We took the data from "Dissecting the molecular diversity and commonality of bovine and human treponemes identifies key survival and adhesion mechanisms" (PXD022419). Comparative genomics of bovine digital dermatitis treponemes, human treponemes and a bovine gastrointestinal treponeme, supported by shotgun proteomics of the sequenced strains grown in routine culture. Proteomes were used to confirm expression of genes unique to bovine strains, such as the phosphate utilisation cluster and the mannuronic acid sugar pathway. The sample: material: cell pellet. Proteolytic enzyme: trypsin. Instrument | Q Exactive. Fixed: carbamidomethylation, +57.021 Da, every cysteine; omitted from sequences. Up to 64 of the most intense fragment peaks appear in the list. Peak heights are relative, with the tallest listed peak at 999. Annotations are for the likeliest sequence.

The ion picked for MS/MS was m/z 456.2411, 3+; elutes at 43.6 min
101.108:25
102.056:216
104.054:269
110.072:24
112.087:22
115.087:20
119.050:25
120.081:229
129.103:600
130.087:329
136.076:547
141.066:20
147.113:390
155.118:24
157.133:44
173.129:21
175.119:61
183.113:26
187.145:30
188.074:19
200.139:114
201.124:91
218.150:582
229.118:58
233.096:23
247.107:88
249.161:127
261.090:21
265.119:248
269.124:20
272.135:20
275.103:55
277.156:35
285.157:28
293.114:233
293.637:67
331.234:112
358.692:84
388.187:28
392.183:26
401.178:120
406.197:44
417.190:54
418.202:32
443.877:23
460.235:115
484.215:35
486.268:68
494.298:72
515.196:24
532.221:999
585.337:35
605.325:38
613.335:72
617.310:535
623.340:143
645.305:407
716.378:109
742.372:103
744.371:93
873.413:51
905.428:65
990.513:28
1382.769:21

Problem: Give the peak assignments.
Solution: 147.11 is y1; 218.15 is y2; 331.23 is y3; 494.30 is y4; 623.34 is y5; 261.09 is b2; 417.19 is b3; 532.22 is b4; 645.31 is b5; 744.37 is b6; 873.41 is b7; 129.10 is y1-H2O; 130.09 is y1-NH3; 200.14 is y2-H2O; 201.12 is y2-NH3; 605.33 is y5-H2O; 515.20 is b4-NH3; 233.10 is a2; 617.31 is a5; 716.38 is a6; 229.12 is int(DL); 249.16 is int(YI-CO); 265.12 is int(EY-CO); 272.14 is int(RD); 275.10 is int(EY-H2O); 277.16 is int(YI); 293.11 is int(EY); 388.19 is int(EYI-H2O); 392.18 is int(VEY); 401.18 is int(ERD); 406.20 is int(EYI); 101.11 is immonium K; 102.06 is immonium E; 104.05 is immonium M; 112.09 is immonium R-NH3; 136.08 is immonium Y

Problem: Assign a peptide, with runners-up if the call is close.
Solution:
1. MERDLVEYIAK, probability 99%

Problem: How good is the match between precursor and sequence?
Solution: m/z (calc) = 456.2394; error = +3.8 ppm.

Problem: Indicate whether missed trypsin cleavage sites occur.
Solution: 1, on the C-terminal side of R3.